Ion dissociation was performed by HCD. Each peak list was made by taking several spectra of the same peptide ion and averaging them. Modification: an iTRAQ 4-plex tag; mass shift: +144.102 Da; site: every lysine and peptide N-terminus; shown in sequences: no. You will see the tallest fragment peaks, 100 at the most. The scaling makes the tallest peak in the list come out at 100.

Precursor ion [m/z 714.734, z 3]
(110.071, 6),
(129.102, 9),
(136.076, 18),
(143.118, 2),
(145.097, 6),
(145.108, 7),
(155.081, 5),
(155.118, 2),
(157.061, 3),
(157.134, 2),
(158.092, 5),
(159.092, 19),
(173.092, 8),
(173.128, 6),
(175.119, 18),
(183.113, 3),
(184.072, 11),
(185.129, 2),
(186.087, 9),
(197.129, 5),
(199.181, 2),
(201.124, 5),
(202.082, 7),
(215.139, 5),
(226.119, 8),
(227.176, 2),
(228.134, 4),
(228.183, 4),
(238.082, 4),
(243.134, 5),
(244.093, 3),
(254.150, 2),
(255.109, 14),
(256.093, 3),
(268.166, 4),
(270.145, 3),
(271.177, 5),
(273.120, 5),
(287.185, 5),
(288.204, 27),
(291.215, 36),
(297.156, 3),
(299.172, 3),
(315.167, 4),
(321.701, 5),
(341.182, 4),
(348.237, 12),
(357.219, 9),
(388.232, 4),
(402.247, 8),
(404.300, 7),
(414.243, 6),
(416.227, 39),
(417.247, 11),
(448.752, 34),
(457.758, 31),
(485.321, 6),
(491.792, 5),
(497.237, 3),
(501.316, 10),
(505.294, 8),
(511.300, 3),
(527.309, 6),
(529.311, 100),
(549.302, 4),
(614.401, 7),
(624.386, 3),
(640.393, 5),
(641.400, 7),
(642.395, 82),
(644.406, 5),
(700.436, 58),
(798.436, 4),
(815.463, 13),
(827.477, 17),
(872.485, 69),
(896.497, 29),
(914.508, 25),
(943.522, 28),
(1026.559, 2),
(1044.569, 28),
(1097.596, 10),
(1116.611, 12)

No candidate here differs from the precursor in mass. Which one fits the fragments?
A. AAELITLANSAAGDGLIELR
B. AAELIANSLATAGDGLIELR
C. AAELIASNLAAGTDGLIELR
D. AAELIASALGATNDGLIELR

B, which is AAELIANSLATAGDGLIELR.

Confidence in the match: very high, 99%
Interpreted peaks: 145.097 AT-CO internal, 145.108 tag ion, 155.081 AT-H2O internal, 157.134 IA-CO internal, 158.092 y1-NH3, 173.092 AT internal, 173.128 SL-CO internal, 175.119 y1, 183.113 SL-H2O internal, 184.072 NS-H2O internal, 185.129 IA internal, 186.087 AN internal, 199.181 LI-CO internal, 201.124 SL internal, 202.082 NS internal, 215.139 EL-CO internal, 227.176 LI internal, 243.134 EL internal, 244.093 AGD internal, 255.109 ANS-H2O internal, 271.177 y2-NH3, 273.120 ANS internal, 287.185 b2, 288.204 y2, 297.156 NSL-H2O internal, 299.172 IAN internal, 315.167 NSL internal, 357.219 LATA internal, 388.232 a3, 416.227 b3, 417.247 y3, 501.316 a4, 511.300 b4-H2O, 529.311 b4, 549.302 y11-H2O(2+), 614.401 a5, 624.386 b5-H2O, 642.395 b5, 700.436 y6, 798.436 y7-NH3, 815.463 y7, 827.477 b7, 872.485 y8, 896.497 b8-H2O, 914.508 b8, 943.522 y9, 1026.559 y10-H2O, 1044.569 y10, 1097.596 y11-H2O